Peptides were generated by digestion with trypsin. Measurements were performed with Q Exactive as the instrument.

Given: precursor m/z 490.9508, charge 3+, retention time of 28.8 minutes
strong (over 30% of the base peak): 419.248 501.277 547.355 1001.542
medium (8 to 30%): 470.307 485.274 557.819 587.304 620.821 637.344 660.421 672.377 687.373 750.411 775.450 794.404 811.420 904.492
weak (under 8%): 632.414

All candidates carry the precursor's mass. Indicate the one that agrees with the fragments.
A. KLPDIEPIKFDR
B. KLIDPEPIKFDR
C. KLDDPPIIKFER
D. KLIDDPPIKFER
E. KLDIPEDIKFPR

E, KLDIPEDIKFPR. Matched b and y fragment ions: 2 for A, 4 for B, 1 for C, 2 for D and 7 for E.

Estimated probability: 99%
Marked peaks:
- 660.42: y5
- 775.45: y6
- 904.49: y7
- 1001.54: y8
- 501.28: y8++
- 557.82: y9++
- 811.42: b7
- 794.40: b7-NH3
- 485.27: p-NH3+++